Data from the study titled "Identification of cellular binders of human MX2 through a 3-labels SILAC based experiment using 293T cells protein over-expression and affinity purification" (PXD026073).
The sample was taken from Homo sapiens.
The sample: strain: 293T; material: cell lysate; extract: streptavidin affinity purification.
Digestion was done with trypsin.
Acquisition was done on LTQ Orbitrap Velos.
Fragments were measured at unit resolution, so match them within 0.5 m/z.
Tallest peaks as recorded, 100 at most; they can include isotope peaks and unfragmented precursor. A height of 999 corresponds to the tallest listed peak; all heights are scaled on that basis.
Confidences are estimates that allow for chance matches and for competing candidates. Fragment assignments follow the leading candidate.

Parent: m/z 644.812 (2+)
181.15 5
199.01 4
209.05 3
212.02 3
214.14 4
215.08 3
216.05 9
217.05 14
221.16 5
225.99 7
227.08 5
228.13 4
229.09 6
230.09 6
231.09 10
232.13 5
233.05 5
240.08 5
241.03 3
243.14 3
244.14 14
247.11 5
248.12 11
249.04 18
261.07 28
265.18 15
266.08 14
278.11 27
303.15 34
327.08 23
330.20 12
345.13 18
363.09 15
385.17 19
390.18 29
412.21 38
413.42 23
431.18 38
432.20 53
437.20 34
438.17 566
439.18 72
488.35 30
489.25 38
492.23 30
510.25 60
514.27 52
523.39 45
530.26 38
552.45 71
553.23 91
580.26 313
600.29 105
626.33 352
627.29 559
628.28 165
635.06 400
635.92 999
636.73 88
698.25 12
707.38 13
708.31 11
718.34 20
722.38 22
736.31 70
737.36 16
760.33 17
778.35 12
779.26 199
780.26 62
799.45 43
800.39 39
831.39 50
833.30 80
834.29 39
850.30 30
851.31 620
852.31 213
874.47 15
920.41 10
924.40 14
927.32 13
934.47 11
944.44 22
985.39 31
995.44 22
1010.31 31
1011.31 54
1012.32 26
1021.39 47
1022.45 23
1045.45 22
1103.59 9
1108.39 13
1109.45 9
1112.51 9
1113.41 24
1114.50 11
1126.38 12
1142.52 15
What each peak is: y2-NH3 = 261.07; y2 = 278.11; y6++ = 390.18; y3 = 438.17; y3 13C = 439.18; b4-H2O = 492.23; b4 = 510.25; y4 = 553.23; y9++ = 580.26; precursor-H2O++ = 635.92; b6-H2O = 718.34; b6 = 736.31; b6 13C = 737.36; y6 = 779.26; y6 13C = 780.26; b7-H2O = 833.30; b7 = 851.31; b7 13C = 852.31; y8-NH3 = 995.44; b8 = 1011.31; b8 13C = 1012.32
Suggested sequence: EFAR(+6)PEDC(cam)PR(+6)
Chance of being right: 0.99
Close rivals: n/a
Bond coverage: 5 of 9
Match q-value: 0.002